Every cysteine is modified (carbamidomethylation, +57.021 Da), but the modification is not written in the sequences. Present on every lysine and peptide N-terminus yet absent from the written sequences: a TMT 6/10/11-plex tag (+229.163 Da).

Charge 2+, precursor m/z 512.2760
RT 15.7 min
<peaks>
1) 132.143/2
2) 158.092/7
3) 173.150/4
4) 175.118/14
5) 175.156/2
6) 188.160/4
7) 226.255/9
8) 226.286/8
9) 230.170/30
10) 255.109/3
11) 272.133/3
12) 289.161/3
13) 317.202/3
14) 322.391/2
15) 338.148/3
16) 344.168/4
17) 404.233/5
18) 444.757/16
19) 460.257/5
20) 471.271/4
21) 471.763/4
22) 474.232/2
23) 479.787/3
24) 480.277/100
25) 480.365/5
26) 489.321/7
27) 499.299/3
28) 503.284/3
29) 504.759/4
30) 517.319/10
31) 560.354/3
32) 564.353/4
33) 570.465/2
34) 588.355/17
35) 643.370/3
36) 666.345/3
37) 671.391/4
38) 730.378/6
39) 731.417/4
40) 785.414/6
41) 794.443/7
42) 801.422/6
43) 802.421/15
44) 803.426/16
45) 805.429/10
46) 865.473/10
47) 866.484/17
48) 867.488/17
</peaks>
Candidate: SSLAM[Oxidation]NR [99%]
PTMs: oxidation on M5; Theoretical neutral mass: 1022.5382 Da; Precursor error: -0.7 ppm; Intensity explained: 48%; Backbone bonds with an ion: 6 of 6; From protein: Structural maintenance of chromosomes protein 4 (SMC4, Q9NTJ3); Taxon: Homo sapiens; Residues the ladder does not order: none
Ion assignments:
175.118,y1
289.161,y2
317.202,b1
404.233,b2
517.319,b3
588.355,b4
158.092,y1-NH3
272.133,y2-NH3
671.391,b5-CH4SO
489.321,a3
480.277,precursor-CH4SO++
230.170,whole tag

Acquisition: Species: Homo sapiens. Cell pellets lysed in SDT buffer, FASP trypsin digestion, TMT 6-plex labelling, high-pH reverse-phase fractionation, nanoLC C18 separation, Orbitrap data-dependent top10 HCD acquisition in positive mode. Experimental condition: strain: SaOS-2; material: osteosarcoma cells; tmt mix: MST4 overexpression and empty vector control, three replicates each. Proteolytic enzyme: trypsin. Peptides were fragmented with HCD and the spectra were recorded on Orbitrap Fusion.